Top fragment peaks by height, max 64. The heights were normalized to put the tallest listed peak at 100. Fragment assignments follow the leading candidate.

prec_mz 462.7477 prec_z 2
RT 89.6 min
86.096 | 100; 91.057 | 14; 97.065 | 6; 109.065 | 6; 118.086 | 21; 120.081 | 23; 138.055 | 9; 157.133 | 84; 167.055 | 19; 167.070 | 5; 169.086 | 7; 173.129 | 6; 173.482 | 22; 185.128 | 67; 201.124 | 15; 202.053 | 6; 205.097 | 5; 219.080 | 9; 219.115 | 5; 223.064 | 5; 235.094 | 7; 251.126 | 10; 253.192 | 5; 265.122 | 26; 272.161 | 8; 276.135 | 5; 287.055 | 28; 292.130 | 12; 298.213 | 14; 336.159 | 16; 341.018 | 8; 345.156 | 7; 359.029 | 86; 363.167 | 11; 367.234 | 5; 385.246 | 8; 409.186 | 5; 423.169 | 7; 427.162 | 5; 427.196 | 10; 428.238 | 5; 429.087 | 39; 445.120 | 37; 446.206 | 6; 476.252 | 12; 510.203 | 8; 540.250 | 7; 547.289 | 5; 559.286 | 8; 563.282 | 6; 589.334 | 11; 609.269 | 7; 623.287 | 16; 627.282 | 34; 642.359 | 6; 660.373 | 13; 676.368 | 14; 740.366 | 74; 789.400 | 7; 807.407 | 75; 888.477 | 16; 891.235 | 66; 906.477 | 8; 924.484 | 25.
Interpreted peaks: y1 +V (118.086) | y2 +M[Oxidation] (265.122) | y3 +A (336.159) | y5 +GF (540.250) | y6 +S (627.282) | y7 +L (740.366) | b2 +AL (185.128) | b3 +L (298.213) | b4 +S (385.246) | b6 +GF (589.334) | b7 +A (660.373) | b8 +M[Oxidation] (807.407) | y2-CH4SO (201.124) | y3-CH4SO (272.161) | y5-CH4SO (476.252) | y6-CH4SO (563.282) | y6-H2O (609.269) | y7-CH4SO (676.368) | b4-H2O (367.234) | b7-H2O (642.359) | b8-H2O (789.400) | a2 (157.133) | precursor (924.484) | int(GF) (205.097) | int(AM[Oxidation]) (219.080) | int(FA) (219.115) | int(GFA) (276.135) | int(SGF) (292.130) | int(SGFA) (363.167) | int(GFAM[Oxidation]) (423.169) | immonium L/I (86.096) | immonium F (120.081)
Matches:
#1 ALLSGFAM[Oxidation]V (99%)
Calculated monoisotopic mass: 923.4786 Da; Precursor mass error: +2.4 ppm; Matched intensity: 60%; Bonds covered: 6 of 8; Order not fixed by the main ion series: A1-L2, G5-F6

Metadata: Organism: Homo sapiens. The sample: run type: fraction series; strain: SK-N-MC expressing HLA-A*02:01; material: cells; health: Ewing sarcoma; treatment: untreated; extract: HLA class I peptides (bb7.2 immunoprecipitation); fraction: 7. Note that the peptides were measured with no protease digestion. Acquired on Orbitrap Fusion.